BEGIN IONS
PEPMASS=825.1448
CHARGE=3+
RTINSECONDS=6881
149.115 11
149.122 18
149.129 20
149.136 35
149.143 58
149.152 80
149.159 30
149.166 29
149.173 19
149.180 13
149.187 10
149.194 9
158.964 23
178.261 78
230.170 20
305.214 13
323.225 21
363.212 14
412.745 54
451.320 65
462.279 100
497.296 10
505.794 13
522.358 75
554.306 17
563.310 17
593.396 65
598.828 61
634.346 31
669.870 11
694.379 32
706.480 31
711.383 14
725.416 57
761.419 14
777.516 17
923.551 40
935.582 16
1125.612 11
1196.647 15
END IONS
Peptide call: (+304.21)-YSAVVVSDAAATVSAALAAK(+304.21) [secure, 99%]
Elemental formula: C98[13C]14H187N23[15N]4O34; Calculated mass: 2472.4085 Da; Explained intensity: 32%; Bond coverage: 10 of 19; Protein: ENH isoform 1e (Pdlim5, D9J302); Organism: Mus musculus; Stretches of unproven order: Y1-V4, S7-D8, A10-V13, S14-A15
Fragment ions: 305.214 cleaved tag; 451.320 y1+; 522.358 y2+; 593.396 y3+; 706.480 y4+; 725.416 b4+; 777.516 y5+; 923.551 b6+; 935.582 y7+; 1125.612 b8+; 1196.647 b9+

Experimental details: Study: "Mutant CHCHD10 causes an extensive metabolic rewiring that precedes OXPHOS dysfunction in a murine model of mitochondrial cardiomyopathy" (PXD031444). The sample analysed here came from Mus musculus. Sample details: material: heart. Proteins were subjected to digestion with trypsin. For these measurements the instrument was Orbitrap Fusion Lumos and fragmentation was done by HCD.